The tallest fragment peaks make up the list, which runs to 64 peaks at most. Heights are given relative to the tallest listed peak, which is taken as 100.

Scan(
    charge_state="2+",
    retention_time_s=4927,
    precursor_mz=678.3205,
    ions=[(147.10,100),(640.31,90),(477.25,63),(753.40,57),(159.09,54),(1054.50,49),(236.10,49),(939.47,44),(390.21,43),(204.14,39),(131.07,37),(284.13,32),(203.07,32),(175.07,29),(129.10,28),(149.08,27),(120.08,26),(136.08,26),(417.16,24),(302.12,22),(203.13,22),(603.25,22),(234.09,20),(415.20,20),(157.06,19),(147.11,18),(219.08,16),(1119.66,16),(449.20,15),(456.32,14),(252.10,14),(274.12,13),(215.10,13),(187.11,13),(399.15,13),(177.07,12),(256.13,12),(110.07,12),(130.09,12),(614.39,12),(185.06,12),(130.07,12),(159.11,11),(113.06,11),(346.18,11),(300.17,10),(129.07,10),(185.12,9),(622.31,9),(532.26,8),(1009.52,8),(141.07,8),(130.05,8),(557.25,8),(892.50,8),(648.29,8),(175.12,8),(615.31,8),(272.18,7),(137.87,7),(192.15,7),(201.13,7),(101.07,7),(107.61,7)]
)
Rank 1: N[Deamidated]SVDWIYSWGK
P(correct): 99%
Runners-up: -
Precursor mass error: +5.2 ppm
Explained intensity: 57%
Bond coverage: 9 of 10
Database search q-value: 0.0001
From protein: MICOS complex subunit MIC12 (MIC12, P38341)
Protein positions: 95-105
Taxon: Saccharomyces cerevisiae
Measured neutral mass: 1354.626 Da
Ions assigned: [(147.11, "y1 +K"), (204.14, "y2 +G"), (390.21, "y3 +W"), (477.25, "y4 +S"), (640.31, "y5 +Y"), (753.40, "y6 +I"), (939.47, "y7 +W"), (1054.50, "y8 +D"), (203.07, "b2 +N[Deamidated]S"), (417.16, "b4 +VD"), (603.25, "b5 +W"), (129.10, "y1-H2O"), (130.09, "y1-NH3"), (187.11, "y2-NH3"), (622.31, "y5-H2O"), (185.06, "b2-H2O"), (284.13, "b3-H2O"), (399.15, "b4-H2O"), (175.07, "a2"), (215.10, "internal VD"), (272.18, "internal WI-CO"), (274.12, "internal SW"), (300.17, "internal WI"), (302.12, "internal DW"), (415.20, "internal DWI"), (136.08, "imm Y"), (159.09, "imm W")]

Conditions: Organism of origin: Saccharomyces cerevisiae. The sample: material: mitochondria; genotype: fmp40 deletion; method: Orbitrap Exploris 480, DDA positive mode. The proteins underwent trypsin digestion. Fragmentation method: HCD.